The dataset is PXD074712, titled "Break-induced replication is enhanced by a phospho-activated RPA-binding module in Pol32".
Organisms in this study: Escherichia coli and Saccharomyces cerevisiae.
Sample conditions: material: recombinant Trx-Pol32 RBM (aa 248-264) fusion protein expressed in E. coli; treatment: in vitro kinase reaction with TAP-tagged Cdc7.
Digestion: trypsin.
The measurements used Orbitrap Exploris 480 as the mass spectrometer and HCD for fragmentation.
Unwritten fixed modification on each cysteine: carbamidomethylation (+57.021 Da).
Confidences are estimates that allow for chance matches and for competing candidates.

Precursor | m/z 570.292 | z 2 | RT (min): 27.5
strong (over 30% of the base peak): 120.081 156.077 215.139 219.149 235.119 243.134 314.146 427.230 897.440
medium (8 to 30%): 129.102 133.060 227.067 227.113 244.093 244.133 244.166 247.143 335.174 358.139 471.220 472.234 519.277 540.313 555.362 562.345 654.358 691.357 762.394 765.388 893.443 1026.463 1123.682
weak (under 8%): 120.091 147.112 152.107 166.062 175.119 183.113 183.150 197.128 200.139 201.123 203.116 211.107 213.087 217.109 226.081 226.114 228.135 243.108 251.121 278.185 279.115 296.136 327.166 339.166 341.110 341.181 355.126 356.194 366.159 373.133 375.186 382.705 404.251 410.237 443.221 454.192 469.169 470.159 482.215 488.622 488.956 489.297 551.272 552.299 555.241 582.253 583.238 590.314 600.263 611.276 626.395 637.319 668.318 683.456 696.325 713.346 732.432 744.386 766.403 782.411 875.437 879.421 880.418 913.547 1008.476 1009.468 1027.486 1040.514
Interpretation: VFMATAN(deam)GTVK (prob. 0.98)
Calculated monoisotopic mass: 1138.5692 Da
Matched intensity: 20%
Protein's organism: Escherichia coli
Measured neutral mass: 1138.569 Da
Order not shown by the fragments: G8-V10
Peak identities: 120.081: imm F, 129.102: y1-H2O, 147.112: y1, 219.149: a2, 247.143: b2, 404.251: y4, 519.277: y5, 590.314: y6, 691.357: y7, 744.386: y8-H2O, 762.394: y8, 875.437: y9-H2O, 893.443: y9, 1040.514: y10